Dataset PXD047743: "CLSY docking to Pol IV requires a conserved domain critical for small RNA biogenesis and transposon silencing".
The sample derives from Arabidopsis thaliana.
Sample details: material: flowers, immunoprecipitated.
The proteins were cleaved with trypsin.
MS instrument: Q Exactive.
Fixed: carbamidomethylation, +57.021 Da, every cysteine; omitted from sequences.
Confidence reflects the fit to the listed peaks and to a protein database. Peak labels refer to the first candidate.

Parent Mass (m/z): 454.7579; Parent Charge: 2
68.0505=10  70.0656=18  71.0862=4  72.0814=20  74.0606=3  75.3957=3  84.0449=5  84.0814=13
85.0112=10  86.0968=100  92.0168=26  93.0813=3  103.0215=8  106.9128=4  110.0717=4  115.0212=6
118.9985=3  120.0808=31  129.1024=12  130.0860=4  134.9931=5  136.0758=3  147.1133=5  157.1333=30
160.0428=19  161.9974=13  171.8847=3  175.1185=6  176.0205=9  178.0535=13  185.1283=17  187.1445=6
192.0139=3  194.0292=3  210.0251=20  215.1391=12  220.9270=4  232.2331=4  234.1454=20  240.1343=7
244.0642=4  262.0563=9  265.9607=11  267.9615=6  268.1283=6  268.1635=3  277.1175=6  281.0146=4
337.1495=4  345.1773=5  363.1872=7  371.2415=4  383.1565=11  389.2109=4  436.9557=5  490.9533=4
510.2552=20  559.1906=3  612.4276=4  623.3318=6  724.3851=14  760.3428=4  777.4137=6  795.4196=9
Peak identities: 86.0968 is L/I immonium, 120.0808 is F immonium, 157.1333 is a2+, 234.1454 is y2+, 510.2552 is y4+, 185.1283 is b2+, 724.3851 is y6+, 84.0814 is K-NH3 immonium, 129.1024 is y1-H2O+, 215.1391 is TL internal, 795.4196 is y7+, 363.1872 is y3+, 187.1445 is TL-CO internal, 277.1175 is FE internal, 777.4137 is y7-H2O+, 623.3318 is y5+, 147.1133 is y1+, 84.0449 is E-H2O immonium, 345.1773 is y3-H2O+, 389.2109 is y7-H2O++, 130.0860 is y1-NH3+, 74.0606 is T immonium, 268.1635 is b3-H2O+
Best match: LATLFESK (99%)
Modified residues: none | Calculated mass: 907.5015 Da | Matched intensity: 52% | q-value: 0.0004 | Observed mass: 907.501 Da | Residues whose order the peaks leave open: none